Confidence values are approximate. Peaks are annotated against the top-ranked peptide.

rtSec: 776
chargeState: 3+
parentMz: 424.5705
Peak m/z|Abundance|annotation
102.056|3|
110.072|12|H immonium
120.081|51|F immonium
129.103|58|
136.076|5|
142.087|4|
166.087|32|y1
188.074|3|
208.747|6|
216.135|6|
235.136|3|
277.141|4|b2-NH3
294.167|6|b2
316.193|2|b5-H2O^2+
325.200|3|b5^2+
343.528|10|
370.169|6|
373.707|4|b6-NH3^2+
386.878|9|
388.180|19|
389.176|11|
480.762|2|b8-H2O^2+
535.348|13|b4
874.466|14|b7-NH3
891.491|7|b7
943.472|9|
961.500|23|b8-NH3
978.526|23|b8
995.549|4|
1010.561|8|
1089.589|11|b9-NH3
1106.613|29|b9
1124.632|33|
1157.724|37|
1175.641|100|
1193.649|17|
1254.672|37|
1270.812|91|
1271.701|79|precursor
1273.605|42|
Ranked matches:
  HRLKNNQSKF: very high, 99%
Molecular formula: C55H90N20O15 | Calculated monoisotopic mass: 1270.6895 Da | Precursor mass error: +0.2 ppm | Matched intensity: 38% | Cleavages seen: 6 of 9 | Observed mass: 1270.690 Da

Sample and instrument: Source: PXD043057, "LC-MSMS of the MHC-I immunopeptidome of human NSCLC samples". Biological source: Homo sapiens. Conditions of this sample: material: lung tumor tissue; clinical group: non-small cell lung carcinoma; extract: MHC class I immunoprecipitation (W6/32), eluted peptides. Note that the peptides were measured with no protease digestion. Data were collected on orbitrap.